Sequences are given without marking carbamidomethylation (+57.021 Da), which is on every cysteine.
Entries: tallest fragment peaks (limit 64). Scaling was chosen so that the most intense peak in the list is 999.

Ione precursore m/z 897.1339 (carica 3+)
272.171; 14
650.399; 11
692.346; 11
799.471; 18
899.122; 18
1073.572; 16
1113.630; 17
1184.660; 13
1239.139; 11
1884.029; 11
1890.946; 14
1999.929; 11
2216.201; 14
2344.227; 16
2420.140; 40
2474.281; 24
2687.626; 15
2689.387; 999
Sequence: SKEEAFDAICQLIAGKEPANIGVTK
Confidence: weak
Measured neutral mass: 2688.380 Da
Matched peaks: y8 = 799.471, y11 +GKE = 1113.630, y12 +A = 1184.660, y21 = 2216.201, y23 +EE = 2474.281, b17 = 1890.946, parent = 2689.387

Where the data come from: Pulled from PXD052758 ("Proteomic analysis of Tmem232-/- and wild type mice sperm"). In terms of species, the sample is from Mus musculus. Sample details: material: sperm from caudal epididymis; time: 8 weeks old; multiplexed genotypes: Tmem232 knockout and wild type. Protease for the digest: trypsin. Data were collected on timsTOF Pro. Peaks come from MaxQuant's processed lists, in which most multiply charged fragments are given as 1+.